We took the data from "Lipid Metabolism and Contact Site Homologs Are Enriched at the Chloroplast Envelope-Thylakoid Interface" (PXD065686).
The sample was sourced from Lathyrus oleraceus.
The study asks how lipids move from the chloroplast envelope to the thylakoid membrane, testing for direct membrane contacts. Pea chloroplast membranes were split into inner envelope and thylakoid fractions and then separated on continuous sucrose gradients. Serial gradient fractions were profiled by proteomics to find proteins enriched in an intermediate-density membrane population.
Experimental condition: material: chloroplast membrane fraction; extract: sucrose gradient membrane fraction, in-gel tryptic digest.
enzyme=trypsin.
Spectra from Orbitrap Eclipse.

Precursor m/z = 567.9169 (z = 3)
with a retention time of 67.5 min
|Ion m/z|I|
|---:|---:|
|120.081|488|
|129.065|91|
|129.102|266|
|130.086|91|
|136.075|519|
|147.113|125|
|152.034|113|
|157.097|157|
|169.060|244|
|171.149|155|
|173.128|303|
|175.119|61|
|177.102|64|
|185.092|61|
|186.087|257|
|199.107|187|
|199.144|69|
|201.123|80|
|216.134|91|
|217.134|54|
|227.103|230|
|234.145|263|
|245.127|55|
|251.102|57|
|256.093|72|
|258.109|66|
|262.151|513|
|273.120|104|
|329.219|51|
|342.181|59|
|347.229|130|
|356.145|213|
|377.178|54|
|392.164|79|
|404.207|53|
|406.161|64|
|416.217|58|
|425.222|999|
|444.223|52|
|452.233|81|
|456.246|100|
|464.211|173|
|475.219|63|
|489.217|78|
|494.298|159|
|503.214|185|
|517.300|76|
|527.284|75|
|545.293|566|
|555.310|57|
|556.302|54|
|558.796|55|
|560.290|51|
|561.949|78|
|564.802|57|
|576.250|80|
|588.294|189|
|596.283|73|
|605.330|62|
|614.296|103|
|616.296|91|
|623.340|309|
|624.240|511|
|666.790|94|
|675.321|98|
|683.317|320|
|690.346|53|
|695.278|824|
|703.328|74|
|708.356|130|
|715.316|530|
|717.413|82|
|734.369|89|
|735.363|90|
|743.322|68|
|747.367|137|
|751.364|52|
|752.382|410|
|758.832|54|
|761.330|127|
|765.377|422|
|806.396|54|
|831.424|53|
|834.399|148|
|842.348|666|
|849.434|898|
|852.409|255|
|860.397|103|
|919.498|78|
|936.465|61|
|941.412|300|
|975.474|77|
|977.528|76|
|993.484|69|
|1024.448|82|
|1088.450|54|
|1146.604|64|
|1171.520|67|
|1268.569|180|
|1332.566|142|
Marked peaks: 175.119 y1+ +R; 262.151 y2+ +S; 377.178 y3+ +D; 464.211 y4+ +S; 624.240 y5+ +C[Carbamidomethyl]; 695.278 y6+ +A; 842.348 y7+ +F; 941.412 y8+ +V; 1088.450 y9+ +M[Oxidation]; 1332.566 y11+ +PF; 666.790 y11++; 715.316 y12++ +P; 758.832 y13++ +S; 186.087 b2+ +GQ; 273.120 b3+ +S; 614.296 b6+ +PPF; 761.330 b7+ +M[Oxidation]; 860.397 b8+ +V; 1024.448 y9-CH4SO+; 1171.520 y10-CH4SO+; 1268.569 y11-CH4SO+; 683.317 y12-CH4SO++; 169.060 b2-NH3+; 256.093 b3-NH3+; 596.283 b6-H2O+; 743.322 b7-H2O+; 245.127 a3+; 342.181 PPF internal; 392.164 PFM[Oxidation] internal; 489.217 PPFM[Oxidation] internal; 120.081 imm F
Rank 1: GQSPPFM[Oxidation]VFAC[Carbamidomethyl]SDSR
Reliability: 0.99
Other possibilities: none found
Mods: oxidation on M7 and carbamidomethylation on C11
Chemical formula: C72H108N20O24S2
Mass error: +0.1 ppm
Intensity explained: 38%
Observed mass: 1700.729 Da